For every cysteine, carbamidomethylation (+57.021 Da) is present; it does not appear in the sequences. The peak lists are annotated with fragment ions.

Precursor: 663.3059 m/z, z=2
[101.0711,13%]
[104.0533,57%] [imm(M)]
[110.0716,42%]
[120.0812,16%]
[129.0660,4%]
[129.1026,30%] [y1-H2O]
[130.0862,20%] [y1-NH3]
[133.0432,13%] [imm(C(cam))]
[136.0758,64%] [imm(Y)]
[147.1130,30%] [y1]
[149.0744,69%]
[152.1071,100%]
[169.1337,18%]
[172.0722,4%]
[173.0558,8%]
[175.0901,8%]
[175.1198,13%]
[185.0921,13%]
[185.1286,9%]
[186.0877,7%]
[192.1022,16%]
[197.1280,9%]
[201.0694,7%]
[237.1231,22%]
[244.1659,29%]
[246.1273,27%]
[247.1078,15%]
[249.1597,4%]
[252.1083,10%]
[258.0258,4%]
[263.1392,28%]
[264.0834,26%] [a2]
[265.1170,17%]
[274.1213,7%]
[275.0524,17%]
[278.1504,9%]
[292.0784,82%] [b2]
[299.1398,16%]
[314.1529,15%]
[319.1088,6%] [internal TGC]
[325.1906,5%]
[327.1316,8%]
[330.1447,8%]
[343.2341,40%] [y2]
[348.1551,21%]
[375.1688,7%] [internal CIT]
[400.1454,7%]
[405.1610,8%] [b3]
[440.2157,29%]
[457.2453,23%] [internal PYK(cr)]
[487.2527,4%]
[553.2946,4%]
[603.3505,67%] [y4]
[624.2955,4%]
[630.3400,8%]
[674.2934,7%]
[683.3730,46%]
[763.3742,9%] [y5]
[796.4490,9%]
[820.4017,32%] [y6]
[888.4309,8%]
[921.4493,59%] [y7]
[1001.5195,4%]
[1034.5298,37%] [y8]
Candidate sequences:
- MCITGCPYK(cr)K (confidence 0.99)
PTMs: crotonylation on K9
Chemical formula: C57H92N14O16S3
Monoisotopic mass: 1324.5978 Da
Error: -0.4 ppm
Share of listed intensity explained: 45%
Backbone bonds with an ion: 7 of 9
Protein match: Respiratory nitrate reductase 1 beta chain (narH, P11349)
Precursor neutral mass: 1324.597 Da

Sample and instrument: The sample derives from Escherichia coli. Experimental condition: material: whole-cell protein; genotype: wild type; extract: crotonyl-lysine peptide enrichment. The proteins had been digested by trypsin. Mass spectrometer Q Exactive, fragmentation HCD.